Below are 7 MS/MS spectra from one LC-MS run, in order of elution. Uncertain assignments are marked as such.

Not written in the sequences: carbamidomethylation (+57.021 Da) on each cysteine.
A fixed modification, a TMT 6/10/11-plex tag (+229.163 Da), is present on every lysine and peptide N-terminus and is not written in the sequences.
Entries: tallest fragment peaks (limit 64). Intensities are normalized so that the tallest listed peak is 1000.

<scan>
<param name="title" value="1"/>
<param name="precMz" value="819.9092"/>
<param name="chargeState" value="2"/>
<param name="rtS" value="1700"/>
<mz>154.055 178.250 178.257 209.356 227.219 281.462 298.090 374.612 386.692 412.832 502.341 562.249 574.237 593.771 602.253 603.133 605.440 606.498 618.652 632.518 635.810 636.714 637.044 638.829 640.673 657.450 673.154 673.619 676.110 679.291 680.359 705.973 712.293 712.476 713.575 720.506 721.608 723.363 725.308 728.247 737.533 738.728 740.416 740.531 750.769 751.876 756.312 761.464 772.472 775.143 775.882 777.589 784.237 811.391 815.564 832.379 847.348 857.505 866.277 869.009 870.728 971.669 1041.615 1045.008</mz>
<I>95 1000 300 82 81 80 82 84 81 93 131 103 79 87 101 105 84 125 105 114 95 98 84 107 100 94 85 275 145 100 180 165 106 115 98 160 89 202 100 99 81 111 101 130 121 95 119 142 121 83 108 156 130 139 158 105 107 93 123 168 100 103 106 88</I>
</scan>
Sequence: unassigned

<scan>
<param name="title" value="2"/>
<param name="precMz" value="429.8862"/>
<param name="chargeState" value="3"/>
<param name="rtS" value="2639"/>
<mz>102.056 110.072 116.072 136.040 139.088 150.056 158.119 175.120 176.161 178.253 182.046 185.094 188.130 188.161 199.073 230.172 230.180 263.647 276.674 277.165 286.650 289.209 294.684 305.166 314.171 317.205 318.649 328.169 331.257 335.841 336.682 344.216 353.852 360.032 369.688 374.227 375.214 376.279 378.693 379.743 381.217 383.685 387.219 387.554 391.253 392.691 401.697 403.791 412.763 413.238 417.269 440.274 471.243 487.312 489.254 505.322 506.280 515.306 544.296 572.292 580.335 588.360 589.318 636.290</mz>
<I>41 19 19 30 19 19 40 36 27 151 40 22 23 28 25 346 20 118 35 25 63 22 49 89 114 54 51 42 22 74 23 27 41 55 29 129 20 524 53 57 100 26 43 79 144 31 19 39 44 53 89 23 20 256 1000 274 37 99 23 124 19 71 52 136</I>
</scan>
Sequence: SGDM[Oxidation]M[Oxidation]EK
Certainty: secure
Calculated mass: 1286.6252 Da | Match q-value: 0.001
Peak annotations:
102.056	imm(E)
230.172	cleaved tag
289.209	a1
317.205	b1
374.227	b2
376.279	y1
471.243	b3-H2O
487.312	y2-H2O
489.254	b3
505.322	y2
572.292	b4-CH4SO
588.360	y3-CH4SO
636.290	b4

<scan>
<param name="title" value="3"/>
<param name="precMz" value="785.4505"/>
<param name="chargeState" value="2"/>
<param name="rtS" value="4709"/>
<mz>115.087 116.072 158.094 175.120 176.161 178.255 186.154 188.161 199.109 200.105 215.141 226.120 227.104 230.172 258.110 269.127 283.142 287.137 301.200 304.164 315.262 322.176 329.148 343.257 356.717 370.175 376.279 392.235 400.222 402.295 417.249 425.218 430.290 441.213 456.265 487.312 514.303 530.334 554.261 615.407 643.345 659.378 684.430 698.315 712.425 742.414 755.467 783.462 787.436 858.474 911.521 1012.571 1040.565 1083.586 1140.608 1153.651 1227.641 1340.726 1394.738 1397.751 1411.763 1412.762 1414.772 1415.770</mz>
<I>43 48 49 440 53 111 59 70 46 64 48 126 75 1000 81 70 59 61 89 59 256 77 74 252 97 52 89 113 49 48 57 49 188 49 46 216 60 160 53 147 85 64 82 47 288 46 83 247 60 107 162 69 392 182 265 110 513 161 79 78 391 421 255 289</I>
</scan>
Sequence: LSGPQAQEIIER
Certainty: secure
Calculated mass: 1568.8725 Da | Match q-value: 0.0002
Peak annotations:
158.094	y1-NH3
175.120	y1
200.105	internal QA
226.120	internal PQ
230.172	cleaved tag
258.110	internal QE
283.142	internal GPQ
287.137	y2-NH3
304.164	y2
315.262	a1
329.148	internal AQE
343.257	b1
370.175	internal SGPQ
400.222	y3-NH3
402.295	a2
417.249	y3
425.218	internal PQAQ
430.290	b2
487.312	b3
530.334	y4
554.261	internal PQAQE
659.378	y5
684.430	a5
712.425	b5
755.467	a6
783.462	b6
787.436	y6
858.474	y7
911.521	b7
1012.571	a8
1040.565	b8
1083.586	y9
1140.608	y10
1153.651	b9
1227.641	y11

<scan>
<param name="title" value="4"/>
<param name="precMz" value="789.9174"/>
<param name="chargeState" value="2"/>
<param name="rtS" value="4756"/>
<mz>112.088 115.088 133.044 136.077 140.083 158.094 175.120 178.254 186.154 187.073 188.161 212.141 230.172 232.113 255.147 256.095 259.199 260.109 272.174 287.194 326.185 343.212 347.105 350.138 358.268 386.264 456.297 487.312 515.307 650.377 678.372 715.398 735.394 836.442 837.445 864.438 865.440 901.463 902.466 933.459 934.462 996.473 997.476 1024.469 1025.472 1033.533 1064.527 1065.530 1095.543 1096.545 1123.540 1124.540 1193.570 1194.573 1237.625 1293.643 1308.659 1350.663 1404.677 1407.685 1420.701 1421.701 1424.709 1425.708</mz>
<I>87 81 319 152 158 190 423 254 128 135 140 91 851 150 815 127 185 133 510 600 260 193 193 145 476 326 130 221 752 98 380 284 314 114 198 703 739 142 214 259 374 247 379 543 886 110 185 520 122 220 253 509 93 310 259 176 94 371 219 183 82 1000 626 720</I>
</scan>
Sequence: GVEYGECVLAPR
Certainty: secure
Calculated mass: 1577.8075 Da | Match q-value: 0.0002
Peak annotations:
112.088	imm(R-NH3)
133.044	imm(C(cam))
136.077	imm(Y)
158.094	y1-NH3
175.120	y1
187.073	internal GE
230.172	cleaved tag
232.113	internal CV-CO
255.147	y2-NH3
259.199	a1
260.109	internal CV
272.174	y2
287.194	b1
326.185	y3-NH3
343.212	y3
347.105	internal GEC
350.138	internal EYG
358.268	a2
386.264	b2
456.297	y4
487.312	a3
515.307	b3
650.377	a4
678.372	b4
715.398	y6
735.394	b5
836.442	a6
864.438	b6
865.440	b6 13C
901.463	y8
996.473	a7
1024.469	b7
1064.527	y9
1095.543	a8
1123.540	b8
1193.570	y10

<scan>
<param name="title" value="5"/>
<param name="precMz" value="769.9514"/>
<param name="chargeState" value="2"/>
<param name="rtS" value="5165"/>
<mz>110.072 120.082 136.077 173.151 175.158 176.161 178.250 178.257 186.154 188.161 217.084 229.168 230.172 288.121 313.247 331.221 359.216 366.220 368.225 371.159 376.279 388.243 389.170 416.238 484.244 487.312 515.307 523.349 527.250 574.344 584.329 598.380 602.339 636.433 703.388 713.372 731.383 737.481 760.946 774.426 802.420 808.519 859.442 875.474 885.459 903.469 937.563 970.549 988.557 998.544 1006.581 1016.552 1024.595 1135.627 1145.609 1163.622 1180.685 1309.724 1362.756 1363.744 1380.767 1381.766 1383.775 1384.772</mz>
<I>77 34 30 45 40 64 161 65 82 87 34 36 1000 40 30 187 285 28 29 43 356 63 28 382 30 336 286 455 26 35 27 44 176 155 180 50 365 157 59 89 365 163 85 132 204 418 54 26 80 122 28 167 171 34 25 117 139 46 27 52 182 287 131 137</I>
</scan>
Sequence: EGVSEATIFK
Certainty: secure
Calculated mass: 1537.8758 Da | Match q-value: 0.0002
Peak annotations:
120.082	imm(F)
217.084	internal SE
230.172	cleaved tag
288.121	internal SEA
331.221	a1
359.216	b1
376.279	y1
388.243	a2
389.170	internal SEAT
416.238	b2
487.312	a3
515.307	b3
523.349	y2
574.344	a4
584.329	b4-H2O
602.339	b4
636.433	y3
703.388	a5
713.372	b5-H2O
731.383	b5
737.481	y4
760.946	p-H2O++
774.426	a6
802.420	b6
808.519	y5
875.474	a7
885.459	b7-H2O
903.469	b7
937.563	y6
988.557	a8
998.544	b8-H2O
1006.581	y7-H2O
1016.552	b8
1024.595	y7
1135.627	a9
1145.609	b9-H2O
1163.622	b9
1180.685	y9

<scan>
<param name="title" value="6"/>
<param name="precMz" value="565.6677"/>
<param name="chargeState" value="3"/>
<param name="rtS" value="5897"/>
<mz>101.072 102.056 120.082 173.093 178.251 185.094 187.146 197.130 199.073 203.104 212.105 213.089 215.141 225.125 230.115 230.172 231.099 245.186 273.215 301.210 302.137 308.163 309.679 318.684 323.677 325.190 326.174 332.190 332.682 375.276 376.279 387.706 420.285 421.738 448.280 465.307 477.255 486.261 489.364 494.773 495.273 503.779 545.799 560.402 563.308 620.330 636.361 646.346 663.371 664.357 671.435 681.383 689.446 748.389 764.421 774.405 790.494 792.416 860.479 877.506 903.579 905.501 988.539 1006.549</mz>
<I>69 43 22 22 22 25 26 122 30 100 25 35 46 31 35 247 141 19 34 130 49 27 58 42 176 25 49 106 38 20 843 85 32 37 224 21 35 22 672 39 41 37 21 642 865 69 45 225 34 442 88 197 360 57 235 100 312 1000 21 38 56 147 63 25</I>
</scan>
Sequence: AFDTQLTEALK
Certainty: secure
Calculated mass: 1693.9656 Da | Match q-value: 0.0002
Peak annotations:
101.072	imm(Q)
102.056	imm(E)
120.082	imm(F)
187.146	internal LT-CO
197.130	internal LT-H2O
203.104	internal TE-CO
212.105	internal TQ-H2O
213.089	internal TE-H2O
215.141	internal LT
230.115	internal TQ
230.172	cleaved tag
231.099	internal TE
245.186	y2++
273.215	a1
301.210	b1
302.137	internal TEA
376.279	y1
420.285	a2
448.280	b2
489.364	y2
560.402	y3
563.308	b3
636.361	a4
646.346	b4-H2O
664.357	b4
671.435	y4-H2O
689.446	y4
764.421	a5
774.405	b5-H2O
790.494	y5
792.416	b5
877.506	a6
903.579	y6
905.501	b6
988.539	b7-H2O
1006.549	b7

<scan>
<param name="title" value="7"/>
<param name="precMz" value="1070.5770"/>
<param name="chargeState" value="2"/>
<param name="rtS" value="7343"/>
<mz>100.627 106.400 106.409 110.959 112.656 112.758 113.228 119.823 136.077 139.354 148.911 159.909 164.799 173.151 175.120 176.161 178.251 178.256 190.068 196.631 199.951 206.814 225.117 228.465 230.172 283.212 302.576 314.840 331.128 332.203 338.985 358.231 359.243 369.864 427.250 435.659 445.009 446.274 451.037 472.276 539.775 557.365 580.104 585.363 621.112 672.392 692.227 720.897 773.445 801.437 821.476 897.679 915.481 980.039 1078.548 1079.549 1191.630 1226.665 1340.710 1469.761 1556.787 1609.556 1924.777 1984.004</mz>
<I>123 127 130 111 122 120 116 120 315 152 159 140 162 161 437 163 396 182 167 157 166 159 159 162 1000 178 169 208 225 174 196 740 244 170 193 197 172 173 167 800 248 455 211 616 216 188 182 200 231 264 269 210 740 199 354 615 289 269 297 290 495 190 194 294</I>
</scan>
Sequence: QNISENYLEQVFSALR
Certainty: secure
Calculated mass: 2139.1163 Da | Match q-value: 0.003
Peak annotations:
136.077	imm(Y)
175.120	y1
230.172	cleaved tag
331.128	internal SEN
358.231	b1
359.243	y3
446.274	y4
472.276	b2
557.365	a3
585.363	b3
672.392	b4
773.445	a5
801.437	b5
915.481	b6
1078.548	b7
1191.630	b8

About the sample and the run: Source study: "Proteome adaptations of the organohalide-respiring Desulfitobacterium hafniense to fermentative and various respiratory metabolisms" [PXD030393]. Taxonomy: Desulfitobacterium hafniense DCB-2. Conditions of this sample: strain: DCB-2; material: cells; extract: OFF-Gel peptide fraction; fraction: 02. Peptides were produced with trypsin as the protease. How were the spectra acquired? On Orbitrap Fusion Lumos, using HCD.